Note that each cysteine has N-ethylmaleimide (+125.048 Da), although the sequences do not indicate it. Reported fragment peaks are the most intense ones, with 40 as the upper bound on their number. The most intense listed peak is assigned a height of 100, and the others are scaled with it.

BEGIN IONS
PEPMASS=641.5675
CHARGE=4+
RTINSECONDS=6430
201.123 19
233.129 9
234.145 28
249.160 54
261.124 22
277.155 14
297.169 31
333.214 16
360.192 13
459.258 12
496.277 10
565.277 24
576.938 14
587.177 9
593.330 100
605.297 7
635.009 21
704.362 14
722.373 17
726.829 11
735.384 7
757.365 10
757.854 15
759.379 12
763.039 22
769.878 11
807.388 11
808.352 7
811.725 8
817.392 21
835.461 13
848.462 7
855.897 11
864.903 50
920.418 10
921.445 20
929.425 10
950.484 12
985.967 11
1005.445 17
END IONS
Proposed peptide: LYNTHTFEHKQDVDIEPYVSK [0.99]
Modified residues: none | Precursor error: +0.7 ppm | Protein match: JNK-interacting protein 3 (syd, Q9GQF1) | Protein's organism: Drosophila melanogaster | Neutral mass: 2562.241 Da | Residues the ladder does not order: N3-D12, S20-K21
Peak identities:
- y2, 234.145
- y3, 333.214
- y4, 496.277
- y5, 593.330
- y5^2, 297.169
- y6, 722.373
- y7, 835.461
- y8, 950.484
- y19^3, 763.039
- y20^3, 817.392
- b2, 277.155
- b12^2, 757.854
- b13^2, 807.388
- b14^2, 864.903
- b14^3, 576.938
- b15^2, 921.445
- b16^2, 985.967
- y6-H2O, 704.362
- b14-H2O^2, 855.897
- a2, 249.160
- internal PY-CO, 233.129
- internal PY, 261.124
- internal PYV, 360.192

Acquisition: Material from Drosophila melanogaster was analysed. The sample: strain: S2R+; material: cells; genotype: control knockdown (lacZ dsRNA). Digestion was done with trypsin. Setup: Q Exactive Plus, HCD.